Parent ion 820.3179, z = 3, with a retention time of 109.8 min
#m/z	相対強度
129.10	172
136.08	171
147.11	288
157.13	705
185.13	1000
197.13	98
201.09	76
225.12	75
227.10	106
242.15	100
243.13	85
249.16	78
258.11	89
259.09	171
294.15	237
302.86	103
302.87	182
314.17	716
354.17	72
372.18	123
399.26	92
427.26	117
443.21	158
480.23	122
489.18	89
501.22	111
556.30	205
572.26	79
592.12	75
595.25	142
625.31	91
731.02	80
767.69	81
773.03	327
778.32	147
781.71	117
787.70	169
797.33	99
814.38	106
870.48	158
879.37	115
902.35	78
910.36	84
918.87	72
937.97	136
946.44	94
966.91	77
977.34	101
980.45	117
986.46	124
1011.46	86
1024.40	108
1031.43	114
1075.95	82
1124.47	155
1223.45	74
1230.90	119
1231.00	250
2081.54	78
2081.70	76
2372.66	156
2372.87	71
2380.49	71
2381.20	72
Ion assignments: y1 +K 147.11, y2 +M(ox) 294.15, y3 +W 480.23, y4 +D 595.25, y7 +TNS(ph) 977.34, y7++ 489.18, b2 +IA 185.13, b3 +E 314.17, b4 +L 427.26, b5 +E 556.30, b7 +EE 814.38, y1-H2O 129.10, y6-H3PO4 778.32, y7-H3PO4 879.37, y10-H3PO4 1124.47, y17-H3PO4++ 1024.40, b9-H3PO4 1011.46, a2 157.13, a4 399.26, int. AE 201.09, int. EL-H2O 225.12, int. EL 243.13, int. EQ 258.11, int. EE 259.09, int. ELE-H2O 354.17, int. ELE 372.18, int. AELE 443.21, int. ELEE 501.22
Possible sequences:
* IAELEEEQS(ph)QGSTTNS(ph)DWM(ox)K, 0.85
* IAELEEEQS(ph)QGSTT(ph)NSDWM(ox)K, 0.05
Same sequence; the site is what is uncertain.
PTMs: phosphorylation on S9, phosphorylation on S16 and oxidation on M19; Molecular formula: C94H149N25O46P2S; Calculated mass: 2457.9284 Da; Precursor error: +1.4 ppm; Share of listed intensity explained: 58%; Backbone bonds with an ion: 10 of 19; Protein's organism: Homo sapiens

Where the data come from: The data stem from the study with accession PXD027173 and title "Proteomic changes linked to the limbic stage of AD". The biological source of the sample is Homo sapiens. Sample conditions: material: brain tissue, entorhinal cortex; clinical group: Alzheimer's disease (Braak stage III-IV); extract: Fe(III)-IMAC phosphopeptide enrichment. Proteins were subjected to digestion with trypsin. Fragmentation was carried out by HCD, with Q Exactive HF as the instrument.